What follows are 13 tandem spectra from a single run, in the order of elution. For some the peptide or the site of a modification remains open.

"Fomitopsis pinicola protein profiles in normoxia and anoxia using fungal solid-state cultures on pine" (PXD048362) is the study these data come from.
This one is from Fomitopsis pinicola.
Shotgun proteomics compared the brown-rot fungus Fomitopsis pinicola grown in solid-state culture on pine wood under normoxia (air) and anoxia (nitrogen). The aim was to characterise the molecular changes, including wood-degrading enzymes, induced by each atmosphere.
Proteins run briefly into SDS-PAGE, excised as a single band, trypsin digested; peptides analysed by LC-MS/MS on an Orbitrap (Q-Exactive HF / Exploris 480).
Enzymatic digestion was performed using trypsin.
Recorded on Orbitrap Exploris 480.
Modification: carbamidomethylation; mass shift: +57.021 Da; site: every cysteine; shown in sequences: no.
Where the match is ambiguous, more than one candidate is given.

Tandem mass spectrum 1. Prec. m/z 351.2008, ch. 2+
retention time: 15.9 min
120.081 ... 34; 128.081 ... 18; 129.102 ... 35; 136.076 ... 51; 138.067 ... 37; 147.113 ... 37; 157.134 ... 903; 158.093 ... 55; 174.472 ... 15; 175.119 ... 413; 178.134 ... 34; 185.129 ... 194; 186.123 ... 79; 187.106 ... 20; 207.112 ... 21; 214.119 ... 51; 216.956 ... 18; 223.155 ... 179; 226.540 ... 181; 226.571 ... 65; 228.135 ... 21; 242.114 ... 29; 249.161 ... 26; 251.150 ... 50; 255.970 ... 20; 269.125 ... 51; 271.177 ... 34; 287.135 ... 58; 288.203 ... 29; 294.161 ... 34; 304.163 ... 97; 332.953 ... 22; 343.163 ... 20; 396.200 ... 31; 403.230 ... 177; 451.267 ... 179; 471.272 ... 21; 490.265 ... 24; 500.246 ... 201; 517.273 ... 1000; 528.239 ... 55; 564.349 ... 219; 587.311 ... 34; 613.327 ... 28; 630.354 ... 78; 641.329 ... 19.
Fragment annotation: none made
Match: no confident match
Measured neutral mass: 700.387 Da

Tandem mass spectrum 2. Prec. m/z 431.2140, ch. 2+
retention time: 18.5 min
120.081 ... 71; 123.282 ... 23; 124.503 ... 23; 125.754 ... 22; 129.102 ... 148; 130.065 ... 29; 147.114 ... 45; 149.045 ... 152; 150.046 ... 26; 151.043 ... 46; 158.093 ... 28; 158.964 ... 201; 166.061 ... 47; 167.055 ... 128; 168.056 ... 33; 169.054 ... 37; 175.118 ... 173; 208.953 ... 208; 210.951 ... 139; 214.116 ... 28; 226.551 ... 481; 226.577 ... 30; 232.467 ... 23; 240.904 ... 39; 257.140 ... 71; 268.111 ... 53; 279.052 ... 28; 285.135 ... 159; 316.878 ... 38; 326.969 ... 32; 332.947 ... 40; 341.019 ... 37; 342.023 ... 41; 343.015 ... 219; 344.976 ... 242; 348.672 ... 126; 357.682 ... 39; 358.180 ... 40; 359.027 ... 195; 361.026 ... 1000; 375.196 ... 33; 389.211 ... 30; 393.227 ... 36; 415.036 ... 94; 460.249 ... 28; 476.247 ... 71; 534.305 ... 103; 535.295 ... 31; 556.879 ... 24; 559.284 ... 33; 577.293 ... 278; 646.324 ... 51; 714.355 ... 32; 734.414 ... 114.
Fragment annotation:
y1 +R	175.12
y5	577.29
y6 +H	714.36
y6(2+)	357.68
b2 +FH	285.14
y1-NH3	158.09
y5-H2O	559.28
y6-H2O(2+)	348.67
a2	257.14
imm(F)	120.08
Match: FHDTVSR, 30%
Measured neutral mass: 860.413 Da

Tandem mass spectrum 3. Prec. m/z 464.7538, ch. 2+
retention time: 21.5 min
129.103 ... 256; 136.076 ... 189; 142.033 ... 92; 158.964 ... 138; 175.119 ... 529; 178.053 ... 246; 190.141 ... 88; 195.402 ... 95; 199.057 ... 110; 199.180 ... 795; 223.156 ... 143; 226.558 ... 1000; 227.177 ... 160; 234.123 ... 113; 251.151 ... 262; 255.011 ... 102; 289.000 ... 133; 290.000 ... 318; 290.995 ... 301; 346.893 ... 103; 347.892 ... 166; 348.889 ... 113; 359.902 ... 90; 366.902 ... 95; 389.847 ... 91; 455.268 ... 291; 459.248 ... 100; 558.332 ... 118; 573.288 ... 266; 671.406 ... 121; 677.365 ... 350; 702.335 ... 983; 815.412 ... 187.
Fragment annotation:
y1 +R	175.12
y3 +FH	459.25
y4 +N	573.29
y5 +E	702.34
y6 +I	815.41
b2 +LI	227.18
a2	199.18
Match: LIENFHR, 85%
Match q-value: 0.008 | Measured neutral mass: 927.493 Da | Residues whose order the peaks leave open: F5-H6

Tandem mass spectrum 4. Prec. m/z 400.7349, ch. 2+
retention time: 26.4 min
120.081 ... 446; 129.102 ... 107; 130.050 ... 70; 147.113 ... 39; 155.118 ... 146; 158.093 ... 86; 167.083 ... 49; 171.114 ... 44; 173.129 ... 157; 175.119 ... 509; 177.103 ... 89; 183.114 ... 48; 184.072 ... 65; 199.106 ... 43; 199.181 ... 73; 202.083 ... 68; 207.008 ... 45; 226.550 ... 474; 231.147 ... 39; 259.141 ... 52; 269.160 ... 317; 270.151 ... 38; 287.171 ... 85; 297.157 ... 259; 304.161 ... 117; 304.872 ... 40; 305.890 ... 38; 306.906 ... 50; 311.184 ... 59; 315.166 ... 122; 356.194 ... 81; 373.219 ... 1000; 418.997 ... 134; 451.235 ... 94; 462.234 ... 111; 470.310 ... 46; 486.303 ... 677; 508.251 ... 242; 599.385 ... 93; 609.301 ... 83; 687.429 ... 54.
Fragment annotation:
y1 +R	175.12
y3 +PT	373.22
y4 +I	486.30
y5 +I	599.39
b3 +GGS	202.08
b4 +I	315.17
y1-NH3	158.09
y2-NH3	259.14
y3-NH3	356.19
b3-H2O	184.07
b4-H2O	297.16
a4	287.17
internal PT-CO	171.11
internal PT	199.11
Match: GGSIIPTR, 70%
Measured neutral mass: 799.455 Da

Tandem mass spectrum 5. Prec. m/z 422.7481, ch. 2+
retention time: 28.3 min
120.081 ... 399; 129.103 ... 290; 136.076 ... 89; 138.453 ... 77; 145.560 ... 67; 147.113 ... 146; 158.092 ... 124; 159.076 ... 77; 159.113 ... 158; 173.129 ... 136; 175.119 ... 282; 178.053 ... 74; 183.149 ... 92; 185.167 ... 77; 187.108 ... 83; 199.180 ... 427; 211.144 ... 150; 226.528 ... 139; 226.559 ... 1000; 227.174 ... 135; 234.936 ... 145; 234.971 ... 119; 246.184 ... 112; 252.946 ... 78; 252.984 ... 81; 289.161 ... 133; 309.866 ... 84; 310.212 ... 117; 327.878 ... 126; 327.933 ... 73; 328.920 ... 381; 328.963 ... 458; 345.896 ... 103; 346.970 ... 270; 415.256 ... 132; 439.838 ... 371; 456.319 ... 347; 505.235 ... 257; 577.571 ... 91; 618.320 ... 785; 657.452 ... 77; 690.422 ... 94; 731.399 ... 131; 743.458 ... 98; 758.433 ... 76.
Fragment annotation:
y1 +R	175.12
y2 +N	289.16
y4 +SE	505.24
y5 +L	618.32
y6 +L	731.40
b2 +LL	227.17
y1-NH3	158.09
a2	199.18
Match: LLLSENR, 80%
Measured neutral mass: 843.482 Da

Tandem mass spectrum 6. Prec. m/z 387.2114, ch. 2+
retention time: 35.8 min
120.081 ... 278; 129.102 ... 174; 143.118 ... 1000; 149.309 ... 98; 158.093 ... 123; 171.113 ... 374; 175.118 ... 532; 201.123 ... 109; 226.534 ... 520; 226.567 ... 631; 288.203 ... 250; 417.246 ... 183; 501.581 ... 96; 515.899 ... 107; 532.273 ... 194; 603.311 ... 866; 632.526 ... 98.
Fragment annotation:
y1 +R	175.12
y2 +L	288.20
y3 +E	417.25
y4 +D	532.27
y5 +A	603.31
b2 +GL	171.11
y1-NH3	158.09
a2	143.12
Match: GLADELR, 90%
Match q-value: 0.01 | Protein match: ARM repeat-containing protein (DAEQUDRAFT_727172, A0A165Q4F7) | Protein positions: 37-43 | Measured neutral mass: 772.408 Da | Residues whose order the peaks leave open: G1-L2

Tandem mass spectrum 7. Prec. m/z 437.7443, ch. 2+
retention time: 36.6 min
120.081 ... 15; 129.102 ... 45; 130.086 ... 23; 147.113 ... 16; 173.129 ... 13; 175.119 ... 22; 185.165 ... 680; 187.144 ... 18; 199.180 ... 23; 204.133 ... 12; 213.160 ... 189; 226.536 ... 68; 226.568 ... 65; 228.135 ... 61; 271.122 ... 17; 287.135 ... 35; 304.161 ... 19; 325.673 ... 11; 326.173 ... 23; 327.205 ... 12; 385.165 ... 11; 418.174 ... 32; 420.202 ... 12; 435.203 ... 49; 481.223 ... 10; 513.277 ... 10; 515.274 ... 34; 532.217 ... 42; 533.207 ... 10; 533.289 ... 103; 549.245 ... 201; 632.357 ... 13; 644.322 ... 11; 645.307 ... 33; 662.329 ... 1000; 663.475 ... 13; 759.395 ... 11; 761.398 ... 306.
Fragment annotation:
y2 +RE	304.16
y3 +M	435.20
y4 +N	549.25
y5 +L	662.33
y6 +V	761.40
b2 +IV	213.16
y2-NH3	287.14
y3-NH3	418.17
y4-NH3	532.22
y5-H2O	644.32
y5-NH3	645.31
a2	185.17
internal LN	228.14
internal VLN	327.21
internal LNMR	515.27
Match: IVLNMRE, 90%
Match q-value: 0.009 | Protein match: alcohol dehydrogenase (FOMPIDRAFT_1023704, S8FQI9) | Protein positions: 354-360 | Measured neutral mass: 873.474 Da | Residues whose order the peaks leave open: R6-E7

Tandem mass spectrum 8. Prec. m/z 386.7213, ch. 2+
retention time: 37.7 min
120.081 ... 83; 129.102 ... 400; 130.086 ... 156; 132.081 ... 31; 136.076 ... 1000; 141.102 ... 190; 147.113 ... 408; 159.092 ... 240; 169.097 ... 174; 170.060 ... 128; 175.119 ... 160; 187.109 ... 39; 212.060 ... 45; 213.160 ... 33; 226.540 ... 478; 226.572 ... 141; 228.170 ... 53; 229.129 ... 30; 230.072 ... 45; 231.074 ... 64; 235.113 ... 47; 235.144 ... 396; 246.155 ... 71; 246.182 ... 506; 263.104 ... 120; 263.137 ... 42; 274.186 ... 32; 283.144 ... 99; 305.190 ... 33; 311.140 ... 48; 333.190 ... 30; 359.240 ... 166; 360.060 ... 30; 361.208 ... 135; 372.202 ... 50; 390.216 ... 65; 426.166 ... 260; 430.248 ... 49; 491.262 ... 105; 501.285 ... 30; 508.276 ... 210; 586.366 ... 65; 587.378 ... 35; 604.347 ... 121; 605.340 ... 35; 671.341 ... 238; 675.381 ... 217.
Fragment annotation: none made
Match: not identified
Measured neutral mass: 771.428 Da

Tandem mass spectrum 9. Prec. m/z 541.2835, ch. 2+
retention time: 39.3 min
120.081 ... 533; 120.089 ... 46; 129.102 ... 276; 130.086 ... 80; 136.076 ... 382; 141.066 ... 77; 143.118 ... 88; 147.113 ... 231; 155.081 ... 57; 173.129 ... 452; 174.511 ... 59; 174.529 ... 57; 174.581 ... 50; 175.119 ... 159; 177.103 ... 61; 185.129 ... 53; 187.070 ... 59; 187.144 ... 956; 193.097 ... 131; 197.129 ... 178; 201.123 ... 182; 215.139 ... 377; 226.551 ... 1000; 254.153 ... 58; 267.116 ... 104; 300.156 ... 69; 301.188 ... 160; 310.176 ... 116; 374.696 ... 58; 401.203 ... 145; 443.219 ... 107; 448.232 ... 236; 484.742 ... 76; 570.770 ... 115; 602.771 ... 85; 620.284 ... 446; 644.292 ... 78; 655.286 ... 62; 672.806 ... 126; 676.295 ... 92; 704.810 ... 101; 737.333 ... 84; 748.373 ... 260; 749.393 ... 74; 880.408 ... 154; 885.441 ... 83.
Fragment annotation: none made
Match: no confident match
Measured neutral mass: 1080.552 Da

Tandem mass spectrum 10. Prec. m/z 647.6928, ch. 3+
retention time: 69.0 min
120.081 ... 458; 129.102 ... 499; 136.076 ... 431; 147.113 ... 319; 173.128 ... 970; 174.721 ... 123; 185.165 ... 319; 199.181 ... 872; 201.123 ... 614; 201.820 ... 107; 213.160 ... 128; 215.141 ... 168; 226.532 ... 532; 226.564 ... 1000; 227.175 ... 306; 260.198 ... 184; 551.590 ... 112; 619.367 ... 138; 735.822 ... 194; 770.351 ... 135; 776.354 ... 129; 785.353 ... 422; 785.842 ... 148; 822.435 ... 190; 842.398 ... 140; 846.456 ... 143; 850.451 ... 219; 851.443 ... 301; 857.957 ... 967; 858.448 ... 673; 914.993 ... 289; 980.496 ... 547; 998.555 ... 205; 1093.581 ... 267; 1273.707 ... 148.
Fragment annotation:
y1 +K	147.11
y2 +L	260.20
y7	846.46
y14(2+)	822.44
y15(2+) +A	857.96
b2 +IL	227.18
y1-H2O	129.10
a2	199.18
Match: ILAQVDRLADETQEVLK, 90%
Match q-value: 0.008 | Measured neutral mass: 1940.057 Da | Residues whose order the peaks leave open: Q4-D10, E11-V15

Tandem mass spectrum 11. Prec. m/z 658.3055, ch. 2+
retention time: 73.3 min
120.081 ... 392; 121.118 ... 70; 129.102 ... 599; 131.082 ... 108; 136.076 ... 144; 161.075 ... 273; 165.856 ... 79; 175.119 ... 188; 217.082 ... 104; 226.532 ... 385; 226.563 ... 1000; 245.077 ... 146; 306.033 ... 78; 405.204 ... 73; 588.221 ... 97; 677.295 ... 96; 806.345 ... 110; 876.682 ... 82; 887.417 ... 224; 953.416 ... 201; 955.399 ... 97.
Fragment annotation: none made
Match: unidentified
Measured neutral mass: 1314.596 Da

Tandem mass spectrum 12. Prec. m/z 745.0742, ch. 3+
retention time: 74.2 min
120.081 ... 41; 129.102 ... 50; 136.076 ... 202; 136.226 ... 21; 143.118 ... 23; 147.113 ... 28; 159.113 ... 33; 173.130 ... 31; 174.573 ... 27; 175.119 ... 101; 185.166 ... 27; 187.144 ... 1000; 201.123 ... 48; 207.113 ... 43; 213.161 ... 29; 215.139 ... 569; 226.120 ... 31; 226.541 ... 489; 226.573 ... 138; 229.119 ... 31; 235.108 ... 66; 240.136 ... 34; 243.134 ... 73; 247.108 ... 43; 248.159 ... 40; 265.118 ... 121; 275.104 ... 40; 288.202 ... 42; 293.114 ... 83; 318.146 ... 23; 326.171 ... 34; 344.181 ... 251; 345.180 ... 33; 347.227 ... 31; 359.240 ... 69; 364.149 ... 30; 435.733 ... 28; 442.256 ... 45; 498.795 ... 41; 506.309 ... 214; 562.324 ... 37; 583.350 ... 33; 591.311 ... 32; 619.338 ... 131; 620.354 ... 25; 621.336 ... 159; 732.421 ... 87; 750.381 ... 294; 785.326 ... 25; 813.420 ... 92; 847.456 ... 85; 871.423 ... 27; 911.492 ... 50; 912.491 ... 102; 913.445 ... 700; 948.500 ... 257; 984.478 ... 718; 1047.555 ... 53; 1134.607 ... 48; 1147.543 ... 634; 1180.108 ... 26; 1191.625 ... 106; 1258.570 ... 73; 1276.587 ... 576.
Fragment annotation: none made
Match: no reliable match
Measured neutral mass: 2232.201 Da
Seems to contain ions of: TLEYAYEDFAIR, 2+, precursor 745.86. Ions: y1 175.12, b2 215.14, y2 288.20, b3 344.18, y3 359.24, y4 506.31, y5 621.34, y6 750.38, y7 913.45, y8 984.48, y9 1147.54, y10 1276.59

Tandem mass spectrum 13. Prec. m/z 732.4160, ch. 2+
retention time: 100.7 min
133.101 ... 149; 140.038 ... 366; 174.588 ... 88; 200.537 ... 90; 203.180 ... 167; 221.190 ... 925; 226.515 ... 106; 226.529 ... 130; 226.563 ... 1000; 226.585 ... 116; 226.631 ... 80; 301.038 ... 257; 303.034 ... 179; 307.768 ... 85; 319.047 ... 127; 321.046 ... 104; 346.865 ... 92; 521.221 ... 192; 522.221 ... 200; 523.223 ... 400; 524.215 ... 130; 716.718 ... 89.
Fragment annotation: none made
Match: none found
Measured neutral mass: 1462.817 Da